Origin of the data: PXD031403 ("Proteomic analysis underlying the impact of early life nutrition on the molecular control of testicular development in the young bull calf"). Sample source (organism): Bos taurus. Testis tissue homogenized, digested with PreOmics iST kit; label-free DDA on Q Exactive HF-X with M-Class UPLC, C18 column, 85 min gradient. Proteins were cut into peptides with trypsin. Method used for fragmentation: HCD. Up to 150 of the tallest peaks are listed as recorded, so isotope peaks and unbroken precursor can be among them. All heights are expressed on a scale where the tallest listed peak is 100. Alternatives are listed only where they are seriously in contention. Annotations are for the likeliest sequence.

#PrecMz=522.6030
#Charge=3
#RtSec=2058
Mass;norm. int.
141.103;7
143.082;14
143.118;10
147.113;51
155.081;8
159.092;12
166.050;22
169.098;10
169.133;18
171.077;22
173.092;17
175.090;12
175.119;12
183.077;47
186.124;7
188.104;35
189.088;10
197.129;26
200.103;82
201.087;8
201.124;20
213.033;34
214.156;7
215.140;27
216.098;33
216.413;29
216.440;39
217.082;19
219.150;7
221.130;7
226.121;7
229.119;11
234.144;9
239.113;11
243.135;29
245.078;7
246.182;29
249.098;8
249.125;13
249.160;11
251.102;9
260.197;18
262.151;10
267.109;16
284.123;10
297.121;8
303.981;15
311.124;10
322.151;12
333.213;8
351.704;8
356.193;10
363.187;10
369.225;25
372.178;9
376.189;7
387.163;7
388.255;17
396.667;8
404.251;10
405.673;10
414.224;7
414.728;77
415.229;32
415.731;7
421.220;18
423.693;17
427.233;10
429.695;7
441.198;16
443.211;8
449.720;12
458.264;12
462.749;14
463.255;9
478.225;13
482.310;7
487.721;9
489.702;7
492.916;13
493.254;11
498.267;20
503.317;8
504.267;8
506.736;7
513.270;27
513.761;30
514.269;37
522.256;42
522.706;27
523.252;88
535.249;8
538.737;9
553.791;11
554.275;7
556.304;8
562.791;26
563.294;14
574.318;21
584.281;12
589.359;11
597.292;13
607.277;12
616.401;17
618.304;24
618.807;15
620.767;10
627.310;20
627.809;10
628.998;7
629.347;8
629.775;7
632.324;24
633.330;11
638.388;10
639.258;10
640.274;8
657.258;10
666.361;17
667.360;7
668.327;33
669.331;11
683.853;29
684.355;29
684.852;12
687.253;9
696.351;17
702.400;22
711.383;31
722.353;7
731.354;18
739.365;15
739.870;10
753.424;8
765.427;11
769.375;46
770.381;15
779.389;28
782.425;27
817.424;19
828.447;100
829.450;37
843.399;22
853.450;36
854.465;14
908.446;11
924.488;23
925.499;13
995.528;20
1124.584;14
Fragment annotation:
- 147.113: y1 +K
- 246.182: y2 +V
- 574.318: y5 +AQE
- 711.383: y6 +H
- 356.193: y6++
- 782.425: y7 +A
- 853.450: y8 +A
- 427.233: y8++
- 924.488: y9 +A
- 462.749: y9++
- 995.528: y10 +A
- 498.267: y10++
- 1124.584: y11 +E
- 562.791: y11++
- 627.310: y12++ +E
- 683.853: y13++ +L
- 200.103: b2 +AQ
- 556.304: y5-H2O
- 553.791: y11-H2O++
- 554.275: y11-NH3++
- 618.304: y12-H2O++
- 739.365: y14-NH3++
- 183.077: b2-NH3
- 372.178: internal-LEE
- 463.255: y9++ isotope
- 563.294: y11++ isotope
- 618.807: y12-H2O++ isotope
- 627.809: y12++ isotope
- 684.355: y13++ isotope
- 684.852: y13++ 2nd isotope
- 739.870: y14-NH3++ isotope
- 925.499: y9 isotope
Leading candidate: AQLEEAAAAHAQEVK (confidence 99%)
Modified residues: none; Chemical formula: C66H108N20O24; Bonds covered: 11 of 14; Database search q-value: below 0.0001; Taxon: Bos taurus; Neutral mass: 1564.787 Da
Probable second peptide in the scan: NTPVEDLGAK (2+), giving b2 216.098, y4 388.255, y6 632.324, b7 769.375, y8 828.447